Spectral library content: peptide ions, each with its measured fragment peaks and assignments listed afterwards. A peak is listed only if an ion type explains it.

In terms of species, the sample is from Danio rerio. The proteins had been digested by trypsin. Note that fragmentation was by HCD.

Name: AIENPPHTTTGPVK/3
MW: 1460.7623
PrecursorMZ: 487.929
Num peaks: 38
155.082 7 GP internal
157.134 100 a2+
169.134 3 PV-CO internal
184.108 3 NP-CO internal
185.129 20 b2+
195.113 3 PP internal
197.129 8 PV internal
212.103 3 NP internal
215.140 5 IE-CO internal
216.099 5 EN-CO internal
226.083 11 EN-H2O internal
235.119 5 PH internal
243.134 4 IE internal
244.093 16 EN internal
254.151 29 GPV internal
314.171 3 b3+
343.196 4 y7-H2O++
343.235 3 y3+
400.255 3 y4+
411.729 7 y8-H2O++
420.733 18 y8++
460.255 5 y9-H2O++
469.260 17 y9++
481.240 5 b9++
501.303 4 y5+
508.781 7 y10-H2O++
517.786 77 y10++
566.294 3 y11-NH3++
574.807 5 y11++
602.354 6 y6+
630.324 11 y12-H2O++
639.329 4 y12++
685.385 4 y7-H2O+
703.396 45 y7+
840.459 13 y8+
919.499 3 y9-H2O+
937.513 32 y9+
1034.565 14 y10+
Confidence in the match: very strong

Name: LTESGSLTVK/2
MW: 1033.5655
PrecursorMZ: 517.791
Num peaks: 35
129.103 14 y1-H2O+
130.087 9 y1-NH3+
147.113 27 y1+
187.145 86 a2+
197.129 46 b2-H2O+
199.072 9 ES-H2O internal
201.124 3 SL internal
203.103 21 TE-CO internal
213.088 8 TE-H2O internal
215.140 43 b2+
217.082 2 ES internal
231.098 17 TE internal
240.134 3 GSL-H2O internal
246.182 12 y2+
258.145 2 GSL internal
318.131 3 TES internal
326.172 9 b3-H2O+
345.177 2 SGSL internal
347.230 30 y3+
359.194 3 GSLT internal
361.137 3 ESGS internal
452.245 5 y9-H2O++
460.314 10 y4+
508.786 3 parent-H2O++
509.275 4 parent-NH3++
547.346 8 y5+
557.259 14 b6-H2O+
575.267 4 b6+
604.368 30 y6+
673.388 7 y7-H2O+
691.400 90 y7+
802.433 27 y8-H2O+
820.443 100 y8+
903.479 10 y9-H2O+
921.491 68 y9+
Confidence in the match: very strong

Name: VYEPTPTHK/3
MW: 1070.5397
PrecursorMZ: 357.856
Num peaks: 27
129.103 56 y1-H2O+
130.087 21 y1-NH3+
136.076 100 immonium Y
147.113 28 y1+
171.114 20 PT-CO internal
181.098 14 PT-H2O internal
199.109 13 PT internal
209.093 10 EP-H2O internal
227.103 4 EP internal
235.145 34 a2+
239.115 11 TH internal
241.641 12 y4++
263.140 23 b2+
265.119 35 YE-CO internal
266.162 15 y2-H2O+
284.172 22 y2+
293.114 11 YE internal
318.158 5 PTH-H2O internal
336.168 10 PTH internal
340.692 10 y6++
385.221 11 y3+
392.184 7 b3+
396.209 5 y7-H2O++
464.263 8 y4-H2O+
482.274 58 y4+
583.321 6 y5+
680.372 20 y6+
Confidence in the match: very strong

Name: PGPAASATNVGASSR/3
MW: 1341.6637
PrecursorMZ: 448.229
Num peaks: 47
141.103 2 PA-CO internal
155.082 7 b2+
157.061 1 SS-H2O internal
158.093 4 y1-NH3+
159.077 2 AS internal
169.098 3 PA internal
175.072 1 SS internal
175.120 15 y1+
186.124 7 NV-CO internal
198.088 2 TN-H2O internal
210.614 1 y4++
214.119 3 NV internal
216.098 6 TN internal
226.119 2 GPA internal
240.135 4 PAA internal
245.125 5 y2-NH3+
252.135 3 b3+
262.152 3 y2+
295.177 3 a4+
297.156 2 GPAA internal
323.173 10 b4+
327.167 4 PAAS internal
332.157 4 y3-NH3+
349.184 17 y3+
366.214 5 a5+
394.209 19 b5+
402.208 3 y4-H2O+
420.222 14 y4+
453.247 1 a6+
459.233 3 y5-H2O+
460.215 5 y5-NH3+
463.230 10 b6-H2O+
477.243 100 y5+
481.241 10 b6+
534.267 7 b7-H2O+
552.280 6 b7+
576.311 16 y6+
635.316 14 b8-H2O+
653.327 5 b8+
673.328 7 y7-NH3+
690.354 12 y7+
749.359 6 b9-H2O+
750.348 8 b9-NH3+
767.371 14 b9+
774.375 4 y8-NH3+
791.402 2 y8+
932.449 1 y10-NH3+
Confidence in the match: very strong